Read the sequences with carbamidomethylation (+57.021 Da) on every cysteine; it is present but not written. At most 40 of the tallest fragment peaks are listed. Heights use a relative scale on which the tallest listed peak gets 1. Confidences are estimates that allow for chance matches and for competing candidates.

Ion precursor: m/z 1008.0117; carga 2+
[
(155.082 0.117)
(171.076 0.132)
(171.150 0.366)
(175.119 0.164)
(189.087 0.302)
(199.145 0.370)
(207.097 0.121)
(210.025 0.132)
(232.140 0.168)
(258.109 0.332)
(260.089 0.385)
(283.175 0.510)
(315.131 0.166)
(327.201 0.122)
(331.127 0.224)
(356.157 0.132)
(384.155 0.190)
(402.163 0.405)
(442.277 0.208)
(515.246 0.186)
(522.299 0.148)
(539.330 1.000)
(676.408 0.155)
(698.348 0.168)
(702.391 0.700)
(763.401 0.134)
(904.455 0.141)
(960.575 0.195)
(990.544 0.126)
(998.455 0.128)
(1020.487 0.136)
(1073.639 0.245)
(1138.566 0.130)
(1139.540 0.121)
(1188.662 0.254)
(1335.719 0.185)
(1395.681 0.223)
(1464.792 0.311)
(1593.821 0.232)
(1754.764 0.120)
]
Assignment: VVAGVLHLGNIDFEEAGSTS
Estimated confidence: very strong, 99%
Modifications: none | Matched intensity: 33% | Cleavages seen: 10 of 19 | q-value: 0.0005 | Protein match: Unconventional myosin-VI (MYO6, Q9UM54) | Precursor neutral mass: 2014.009 Da | Order not fixed by the main ion series: A3-G4, V5-H7, L8-N10, A16-S18, T19-S20
Identified fragments:
mz,ion
207.097,y2
199.145,b2
327.201,b4
676.408,b7
960.575,b10
1073.639,b11
1188.662,b12
1335.719,b13
1464.792,b14
1593.821,b15
189.087,y2-H2O
171.150,a2
258.109,internal EAG

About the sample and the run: Material from Homo sapiens was analysed. Protein cleavage by trypsin. The fragmentation method was HCD, and the measurements were made on Orbitrap Exploris 240.